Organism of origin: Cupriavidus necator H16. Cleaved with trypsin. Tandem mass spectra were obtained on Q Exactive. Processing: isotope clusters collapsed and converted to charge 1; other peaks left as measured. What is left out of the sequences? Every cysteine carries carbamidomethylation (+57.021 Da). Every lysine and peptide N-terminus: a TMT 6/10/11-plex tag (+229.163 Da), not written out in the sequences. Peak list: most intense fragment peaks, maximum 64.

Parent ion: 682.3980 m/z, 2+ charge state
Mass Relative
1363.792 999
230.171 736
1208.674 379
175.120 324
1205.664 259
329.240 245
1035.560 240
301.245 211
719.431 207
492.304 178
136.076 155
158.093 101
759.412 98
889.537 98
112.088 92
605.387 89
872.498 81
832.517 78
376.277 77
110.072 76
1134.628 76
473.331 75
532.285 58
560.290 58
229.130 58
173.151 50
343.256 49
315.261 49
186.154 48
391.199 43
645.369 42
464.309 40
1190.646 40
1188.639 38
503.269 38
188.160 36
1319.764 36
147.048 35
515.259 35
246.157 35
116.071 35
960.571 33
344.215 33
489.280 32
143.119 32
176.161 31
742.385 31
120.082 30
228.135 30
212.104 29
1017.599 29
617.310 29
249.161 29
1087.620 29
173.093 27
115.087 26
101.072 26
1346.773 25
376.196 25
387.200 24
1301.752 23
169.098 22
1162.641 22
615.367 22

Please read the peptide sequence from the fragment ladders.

Precursor m/z 682.3980, charge 2+, neutral mass 1362.781 Da.

y-ion series, C-terminus onward, starting at 19.018 (water plus a proton):
y1 175.120: +156.102 = R
y2 246.157: +71.037 = A
y? 532.285: +286.128 = a gap that this step does not resolve
y? 645.369: +113.084 = L/I
y? 759.412: +114.043 = N
y? 872.498: +113.086 = L/I
y? 1035.560: +163.062 = Y
Going from the last y ion to the whole peptide (MH+): 328.23 = V with the terminal +229.16

The b ladder begins at 1.007 (a proton) and is read from the N-terminus:
b1 329.240: +328.233 = V with the terminal +229.16
b2 492.304: +163.064 = Y
b3 605.387: +113.083 = L/I
b4 719.431: +114.044 = N
b5 832.517: +113.086 = L/I
b6 889.537: +57.020 = G
b7 960.571: +71.034 = A
b8 1017.599: +57.028 = G
Remainder from the last b ion to MH+ minus water: 328.18 = a gap that this step does not resolve

The complement of y 246.157 lies 101.04 from b 1017.599: T

Assigned peptide VYINIGAGTAR, theoretical mass 1362.782 Da. Telling L from I takes more than these masses.

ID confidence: 99%
Assignments: 112.088: immonium R-NH3, 136.076: immonium Y, 158.093: y1-NH3, 175.120: y1, 229.130: y2-NH3, 230.171: tag ion, 246.157: y2, 301.245: a1, 329.240: b1, 387.200: y4-NH3, 391.199: int. YIN, 464.309: a2, 492.304: b2, 515.259: y6-NH3, 532.285: y6, 605.387: b3, 645.369: y7, 719.431: b4, 742.385: y8-NH3, 759.412: y8, 832.517: b5, 872.498: y9, 889.537: b6, 960.571: b7, 1017.599: b8, 1035.560: y10, 1363.792: parent